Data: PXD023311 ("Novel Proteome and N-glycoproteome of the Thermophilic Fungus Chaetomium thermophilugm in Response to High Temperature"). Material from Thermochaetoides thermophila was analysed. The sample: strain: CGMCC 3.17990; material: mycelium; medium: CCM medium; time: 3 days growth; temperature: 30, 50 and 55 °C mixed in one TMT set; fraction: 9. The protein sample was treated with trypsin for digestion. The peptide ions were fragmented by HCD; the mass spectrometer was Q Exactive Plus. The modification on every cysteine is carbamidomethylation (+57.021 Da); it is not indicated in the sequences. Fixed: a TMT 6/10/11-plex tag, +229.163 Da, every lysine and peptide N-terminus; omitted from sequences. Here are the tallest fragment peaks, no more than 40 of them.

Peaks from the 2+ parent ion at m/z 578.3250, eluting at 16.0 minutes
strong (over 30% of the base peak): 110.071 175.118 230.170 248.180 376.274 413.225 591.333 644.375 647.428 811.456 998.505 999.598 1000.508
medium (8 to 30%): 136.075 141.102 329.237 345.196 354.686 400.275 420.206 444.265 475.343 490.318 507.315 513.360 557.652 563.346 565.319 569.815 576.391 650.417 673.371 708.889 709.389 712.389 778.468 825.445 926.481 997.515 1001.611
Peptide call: DVFPHVGR
Confidence: 0.99
Formula: C50[13C]4H83N14[15N]O13 | Share of listed intensity explained: 35% | Backbone bonds with an ion: 5 of 7 | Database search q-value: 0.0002 | Order not shown by the fragments: P4-H5, V6-G7
Peak annotations: imm(H) 110.07; y1 175.12; cleaved tag 230.17; b1 345.20; b5++ 413.23; b2 444.27; y5 565.32; precursor-NH3++ 569.82; b3 591.33; y6 712.39; y7 811.46; b5 825.45